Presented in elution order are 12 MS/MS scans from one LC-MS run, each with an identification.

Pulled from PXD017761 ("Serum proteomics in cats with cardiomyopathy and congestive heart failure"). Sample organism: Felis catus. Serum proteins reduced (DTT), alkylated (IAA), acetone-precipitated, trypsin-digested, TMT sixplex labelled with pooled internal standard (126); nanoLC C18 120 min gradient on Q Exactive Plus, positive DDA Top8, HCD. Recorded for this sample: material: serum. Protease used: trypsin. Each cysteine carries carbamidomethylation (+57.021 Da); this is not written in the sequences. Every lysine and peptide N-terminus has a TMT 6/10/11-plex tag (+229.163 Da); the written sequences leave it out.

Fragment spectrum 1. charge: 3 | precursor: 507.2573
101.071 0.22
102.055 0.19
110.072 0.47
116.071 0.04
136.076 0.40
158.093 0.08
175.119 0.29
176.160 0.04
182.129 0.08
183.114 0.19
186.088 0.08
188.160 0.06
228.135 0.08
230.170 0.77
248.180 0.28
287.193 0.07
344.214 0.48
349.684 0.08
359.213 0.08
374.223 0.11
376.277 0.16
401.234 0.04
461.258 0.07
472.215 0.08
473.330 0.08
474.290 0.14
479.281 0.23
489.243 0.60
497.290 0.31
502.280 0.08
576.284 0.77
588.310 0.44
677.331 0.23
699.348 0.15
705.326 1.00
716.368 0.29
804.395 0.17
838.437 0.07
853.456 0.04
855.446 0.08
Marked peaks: 101.071 immonium Q; 102.055 immonium E; 158.093 y1-NH3; 175.119 y1; 186.088 GQ internal; 228.135 VQ internal; 230.170 whole tag; 349.684 y6-H2O++; 374.223 b2; 461.258 b3; 472.215 y4-NH3; 489.243 y4; 576.284 b4; 588.310 y5; 677.331 a5; 699.348 y6-NH3; 705.326 b5; 716.368 y6; 804.395 b6
Sequence: SGSDEVQVGQER - 99%

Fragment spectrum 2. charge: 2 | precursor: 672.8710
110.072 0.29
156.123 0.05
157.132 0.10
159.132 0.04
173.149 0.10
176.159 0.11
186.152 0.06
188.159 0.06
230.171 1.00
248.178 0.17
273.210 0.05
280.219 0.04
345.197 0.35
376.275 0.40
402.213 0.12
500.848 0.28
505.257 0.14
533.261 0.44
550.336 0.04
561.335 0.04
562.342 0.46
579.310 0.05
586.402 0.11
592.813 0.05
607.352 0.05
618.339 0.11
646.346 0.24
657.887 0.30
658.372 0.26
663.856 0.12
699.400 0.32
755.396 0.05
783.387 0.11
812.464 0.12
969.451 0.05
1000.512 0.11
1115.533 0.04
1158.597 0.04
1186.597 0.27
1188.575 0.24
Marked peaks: 110.072 immonium H; 230.171 whole tag; 345.197 b1; 376.275 y1; 402.213 b2; 505.257 a3; 533.261 b3; 562.342 y3; 646.346 b4; 663.856 p-H2O++; 699.400 y4; 783.387 b5; 969.451 b7
Sequence: DGMLHGEK - 99%

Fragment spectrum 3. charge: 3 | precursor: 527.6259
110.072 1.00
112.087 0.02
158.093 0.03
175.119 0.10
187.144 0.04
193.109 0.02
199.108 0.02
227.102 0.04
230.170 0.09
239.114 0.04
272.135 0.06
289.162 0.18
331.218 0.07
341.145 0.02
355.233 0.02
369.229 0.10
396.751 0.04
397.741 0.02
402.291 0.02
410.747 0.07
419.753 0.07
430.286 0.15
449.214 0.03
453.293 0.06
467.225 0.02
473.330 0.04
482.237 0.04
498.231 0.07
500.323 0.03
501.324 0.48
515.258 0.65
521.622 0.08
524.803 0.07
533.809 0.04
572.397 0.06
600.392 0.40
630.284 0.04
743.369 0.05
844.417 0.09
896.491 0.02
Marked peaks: 110.072 immonium H; 112.087 immonium R-NH3; 158.093 y1-NH3; 175.119 y1; 199.108 PE-CO internal; 227.102 PE internal; 230.170 whole tag; 239.114 HT internal; 272.135 y2-NH3; 289.162 y2; 331.218 b1; 341.145 PEN internal; 369.229 b5++; 402.291 a2; 410.747 b6-H2O++; 419.753 b6++; 430.286 b2; 467.225 HTLD internal; 473.330 a3; 482.237 y8-H2O++; 498.231 y4-NH3; 501.324 b3; 515.258 y4; 521.622 p-H2O+++; 524.803 b8-H2O++; 533.809 b8++; 572.397 a4; 600.392 b4; 630.284 y5; 743.369 y6; 844.417 y7
Sequence: TVAVHTLDPENR - 99%

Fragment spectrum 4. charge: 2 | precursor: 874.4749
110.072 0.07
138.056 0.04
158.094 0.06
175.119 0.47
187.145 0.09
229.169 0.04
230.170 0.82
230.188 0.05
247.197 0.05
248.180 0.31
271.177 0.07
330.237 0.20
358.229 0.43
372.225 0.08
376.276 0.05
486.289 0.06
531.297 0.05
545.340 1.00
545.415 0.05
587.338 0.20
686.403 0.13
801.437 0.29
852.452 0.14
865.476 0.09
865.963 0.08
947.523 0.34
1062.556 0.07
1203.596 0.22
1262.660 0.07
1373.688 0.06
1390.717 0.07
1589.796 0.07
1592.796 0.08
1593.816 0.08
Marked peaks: 158.094 y1-NH3; 175.119 y1; 230.170 whole tag; 271.177 y2-NH3; 330.237 a1; 358.229 b1; 372.225 y3-NH3; 486.289 b2; 545.340 y5; 587.338 b3; 686.403 b4; 801.437 b5; 865.476 p-H2O++; 865.963 p-NH3++; 947.523 y9; 1062.556 y10; 1203.596 b9; 1262.660 y12; 1373.688 y13-NH3; 1390.717 y13
Sequence: QQTVDTSVDGVTIR - 99%

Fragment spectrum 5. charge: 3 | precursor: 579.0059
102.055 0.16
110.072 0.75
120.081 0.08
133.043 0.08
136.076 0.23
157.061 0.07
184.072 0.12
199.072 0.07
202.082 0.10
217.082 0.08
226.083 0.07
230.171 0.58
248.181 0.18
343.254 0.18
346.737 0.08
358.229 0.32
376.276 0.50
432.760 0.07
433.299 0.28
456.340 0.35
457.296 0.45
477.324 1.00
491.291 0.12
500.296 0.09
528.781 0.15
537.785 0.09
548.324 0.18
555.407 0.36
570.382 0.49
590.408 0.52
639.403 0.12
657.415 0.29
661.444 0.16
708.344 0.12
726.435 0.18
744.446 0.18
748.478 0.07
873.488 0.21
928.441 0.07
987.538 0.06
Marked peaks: 102.055 immonium E; 184.072 NS-H2O internal; 199.072 SE-H2O internal; 202.082 NS internal; 217.082 SE internal; 230.171 whole tag; 358.229 b1; 376.276 y1; 457.296 b2; 477.324 y2; 570.382 b3; 590.408 y3; 639.403 b4-H2O; 657.415 b4; 661.444 y4; 726.435 b5-H2O; 744.446 b5; 748.478 y5; 873.488 b6; 987.538 b7
Sequence: QVLSSENSALTK - 99%

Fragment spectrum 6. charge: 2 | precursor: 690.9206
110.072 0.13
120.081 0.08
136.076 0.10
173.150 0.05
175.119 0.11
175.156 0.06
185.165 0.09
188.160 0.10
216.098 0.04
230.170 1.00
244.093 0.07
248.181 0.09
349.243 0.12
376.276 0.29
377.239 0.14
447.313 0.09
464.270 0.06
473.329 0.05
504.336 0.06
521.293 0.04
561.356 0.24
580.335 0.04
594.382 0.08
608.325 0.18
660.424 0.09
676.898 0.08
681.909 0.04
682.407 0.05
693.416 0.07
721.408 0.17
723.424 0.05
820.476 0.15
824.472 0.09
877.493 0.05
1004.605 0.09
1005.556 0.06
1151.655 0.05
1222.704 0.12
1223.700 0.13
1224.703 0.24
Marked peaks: 120.081 immonium F; 230.170 whole tag; 349.243 a1; 376.276 y1; 377.239 b1; 464.270 b2; 504.336 y2; 521.293 b3; 561.356 y3; 608.325 b4; 660.424 y4; 681.909 p-H2O++; 682.407 p-NH3++; 693.416 a5; 721.408 b5; 820.476 b6; 877.493 b7; 1005.556 b8
Sequence: FSGSLVGQK - 99%

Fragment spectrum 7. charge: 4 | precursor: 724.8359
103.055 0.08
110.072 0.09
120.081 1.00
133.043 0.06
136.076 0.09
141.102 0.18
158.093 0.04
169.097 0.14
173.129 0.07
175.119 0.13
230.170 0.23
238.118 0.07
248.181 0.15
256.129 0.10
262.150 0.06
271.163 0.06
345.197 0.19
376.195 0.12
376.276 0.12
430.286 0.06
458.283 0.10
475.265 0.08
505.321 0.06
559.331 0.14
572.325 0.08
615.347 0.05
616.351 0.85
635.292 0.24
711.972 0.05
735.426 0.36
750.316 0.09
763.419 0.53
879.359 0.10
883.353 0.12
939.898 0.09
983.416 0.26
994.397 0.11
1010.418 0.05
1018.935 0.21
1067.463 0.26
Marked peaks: 120.081 immonium F; 133.043 immonium C(cam); 141.102 PA-CO internal; 158.093 y1-NH3; 169.097 PA internal; 175.119 y1; 230.170 whole tag; 238.118 PAS-H2O internal; 256.129 PAS internal; 262.150 y2; 345.197 b1; 376.195 y3; 430.286 a2; 458.283 b2; 475.265 y4; 559.331 b3; 616.351 b4; 635.292 y5; 711.972 y18+++; 735.426 a5; 750.316 y6; 763.419 b5; 879.359 y7; 883.353 y14++; 939.898 y15++; 983.416 y16++; 994.397 y8; 1010.418 y17-NH3++; 1018.935 y17++; 1067.463 y18++
Sequence: DLTGFPASLNQREEDDEDCVNSR - 99%

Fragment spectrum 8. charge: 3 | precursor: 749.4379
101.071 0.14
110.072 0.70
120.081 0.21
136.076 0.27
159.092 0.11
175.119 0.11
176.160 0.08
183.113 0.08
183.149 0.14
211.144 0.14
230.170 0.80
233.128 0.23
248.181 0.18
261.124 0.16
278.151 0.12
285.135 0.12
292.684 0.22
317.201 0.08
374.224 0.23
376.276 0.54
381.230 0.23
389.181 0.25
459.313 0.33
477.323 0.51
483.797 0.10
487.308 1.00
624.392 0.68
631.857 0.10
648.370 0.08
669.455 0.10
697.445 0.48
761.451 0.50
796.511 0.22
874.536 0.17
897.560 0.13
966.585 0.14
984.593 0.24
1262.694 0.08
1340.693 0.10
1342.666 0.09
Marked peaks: 101.071 immonium Q; 110.072 immonium H; 120.081 immonium F; 136.076 immonium Y; 183.149 IP-CO internal; 211.144 IP internal; 230.170 whole tag; 233.128 PY-CO internal; 261.124 PY internal; 285.135 HF internal; 317.201 b1; 374.224 b2; 376.276 y1; 381.230 y4++; 389.181 PYQ internal; 459.313 a3; 477.323 y2; 487.308 b3; 624.392 y3; 631.857 y8++; 669.455 a5; 697.445 b5; 761.451 y4; 796.511 b6; 874.536 y5; 897.560 b7; 966.585 b8-H2O; 984.593 b8
Sequence: SGIPIVTSPYQIHFTK - 99%

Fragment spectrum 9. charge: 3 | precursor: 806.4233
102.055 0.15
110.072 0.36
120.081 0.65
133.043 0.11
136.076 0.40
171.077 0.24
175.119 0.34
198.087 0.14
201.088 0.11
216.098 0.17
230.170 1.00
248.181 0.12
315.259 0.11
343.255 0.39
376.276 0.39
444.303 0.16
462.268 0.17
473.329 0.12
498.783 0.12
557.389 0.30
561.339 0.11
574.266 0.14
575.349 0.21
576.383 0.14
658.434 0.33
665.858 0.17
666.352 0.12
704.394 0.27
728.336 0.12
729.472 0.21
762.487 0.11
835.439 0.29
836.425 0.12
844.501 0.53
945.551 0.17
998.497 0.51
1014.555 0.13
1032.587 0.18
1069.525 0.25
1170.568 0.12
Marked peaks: 102.055 immonium E; 136.076 immonium Y; 175.119 y1; 198.087 TN-H2O internal; 216.098 TN internal; 230.170 whole tag; 315.259 a1; 343.255 b1; 444.303 b2; 462.268 y4; 557.389 b3; 575.349 y5; 658.434 b4; 704.394 y6; 728.336 y13-NH3++; 729.472 b5; 835.439 y7; 844.501 b6; 945.551 b7; 998.497 y8; 1014.555 b8-H2O; 1032.587 b8; 1069.525 y9; 1170.568 y10
Sequence: LTLTADTSTNTAYMELSSLR - 99%

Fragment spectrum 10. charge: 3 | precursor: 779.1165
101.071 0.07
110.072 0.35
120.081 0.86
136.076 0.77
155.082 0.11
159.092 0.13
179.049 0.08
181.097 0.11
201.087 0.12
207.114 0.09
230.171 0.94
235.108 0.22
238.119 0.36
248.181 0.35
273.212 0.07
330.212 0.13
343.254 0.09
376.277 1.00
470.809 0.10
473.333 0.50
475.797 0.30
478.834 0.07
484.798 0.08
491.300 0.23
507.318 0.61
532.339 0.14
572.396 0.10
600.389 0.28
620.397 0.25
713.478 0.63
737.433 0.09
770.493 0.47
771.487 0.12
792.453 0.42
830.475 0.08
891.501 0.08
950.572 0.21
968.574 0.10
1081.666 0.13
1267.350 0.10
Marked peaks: 136.076 immonium Y; 155.082 GP internal; 201.087 AE internal; 207.114 YA-CO internal; 230.171 whole tag; 235.108 YA internal; 343.254 b1; 376.277 y1; 507.318 y2; 572.396 a4; 600.389 b4; 620.397 y3; 713.478 b5; 770.493 b6; 792.453 y5; 891.501 y6; 950.572 b8-H2O; 1081.666 b9
Sequence: ISGLLGPTLYAEVGDIMK - 99%

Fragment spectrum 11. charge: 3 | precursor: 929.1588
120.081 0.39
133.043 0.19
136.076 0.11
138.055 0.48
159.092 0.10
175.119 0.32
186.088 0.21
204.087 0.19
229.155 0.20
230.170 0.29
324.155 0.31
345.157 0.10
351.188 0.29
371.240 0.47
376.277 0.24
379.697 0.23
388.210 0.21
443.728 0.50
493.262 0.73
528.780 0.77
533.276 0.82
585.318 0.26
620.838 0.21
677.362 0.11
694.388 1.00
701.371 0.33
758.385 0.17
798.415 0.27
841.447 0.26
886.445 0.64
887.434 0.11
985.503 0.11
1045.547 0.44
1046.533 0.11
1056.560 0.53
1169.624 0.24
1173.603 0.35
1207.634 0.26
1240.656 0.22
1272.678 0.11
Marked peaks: 120.081 immonium F; 133.043 immonium C(cam); 175.119 y1; 186.088 GQ internal; 230.170 whole tag; 324.155 PPE internal; 345.157 IAC internal; 371.240 y3; 533.276 b3; 677.362 y6-NH3; 694.388 y6; 701.371 b5; 758.385 b6; 841.447 y7; 886.445 b7; 985.503 b8; 1045.547 y9; 1056.560 b9; 1169.624 b10; 1173.603 y10; 1240.656 b11; 1272.678 y11
Sequence: TSDPAGQVAIACLVQGFFPPEPVR - 99%

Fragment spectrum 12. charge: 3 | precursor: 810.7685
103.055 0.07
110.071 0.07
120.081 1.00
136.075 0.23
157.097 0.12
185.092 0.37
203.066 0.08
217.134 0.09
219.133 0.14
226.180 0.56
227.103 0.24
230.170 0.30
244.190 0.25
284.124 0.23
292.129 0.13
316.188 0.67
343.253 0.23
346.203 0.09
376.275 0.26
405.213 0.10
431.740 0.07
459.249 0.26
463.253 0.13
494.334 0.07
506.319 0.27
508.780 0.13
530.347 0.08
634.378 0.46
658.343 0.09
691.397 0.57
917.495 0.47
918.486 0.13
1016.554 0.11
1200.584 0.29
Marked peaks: 120.081 immonium F; 136.075 immonium Y; 157.097 PS-CO internal; 185.092 PS internal; 203.066 DS internal; 219.133 y2; 227.103 PE internal; 230.170 whole tag; 284.124 GPE internal; 292.129 YQ internal; 316.188 y3; 343.253 b1; 405.213 SGFL internal; 463.253 y4; 506.319 b2; 634.378 b3; 691.397 b4; 917.495 b6; 1016.554 b7
Sequence: IYQGPEVDSVFSGFLVFPSI - 90%